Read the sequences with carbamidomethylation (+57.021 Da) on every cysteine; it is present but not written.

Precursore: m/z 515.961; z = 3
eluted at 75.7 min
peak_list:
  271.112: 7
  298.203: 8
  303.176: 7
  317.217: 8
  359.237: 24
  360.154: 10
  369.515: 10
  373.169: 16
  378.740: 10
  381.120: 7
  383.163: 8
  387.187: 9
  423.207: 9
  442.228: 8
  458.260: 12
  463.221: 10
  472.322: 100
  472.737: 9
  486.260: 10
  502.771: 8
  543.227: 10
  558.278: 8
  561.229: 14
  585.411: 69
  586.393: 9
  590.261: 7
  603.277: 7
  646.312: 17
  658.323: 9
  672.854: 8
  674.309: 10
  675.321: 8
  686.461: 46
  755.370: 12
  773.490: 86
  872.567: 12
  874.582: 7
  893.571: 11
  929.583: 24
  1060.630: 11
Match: LASDVMGVSTLIIAR
Conf.: 0.99
Mods: none
Molecular formula: C67H120N18O21S
Theoretical neutral mass: 1544.8596 Da
Matched intensity: 66%
Cleavages seen: 9 of 14
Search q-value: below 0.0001
Precursor neutral mass: 1544.861 Da
Residues whose order the peaks leave open: L1-D4, I13-R15
Ion assignments: 359.237 -> y3+, 378.740 -> y7-NH3++, 387.187 -> b4+, 458.260 -> a5+, 472.322 -> y4+, 486.260 -> b5+, 585.411 -> y5+, 672.854 -> y13-NH3++, 674.309 -> b7+, 686.461 -> y6+, 755.370 -> b8-H2O+, 773.490 -> y7+, 872.567 -> y8+, 929.583 -> y9+, 1060.630 -> y10+

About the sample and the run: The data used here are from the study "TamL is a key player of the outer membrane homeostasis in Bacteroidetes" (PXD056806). Taxonomy: Flavobacterium johnsoniae. Sample conditions: medium: CYE medium. The proteins had been digested by trypsin. The instrument was timsTOF Pro.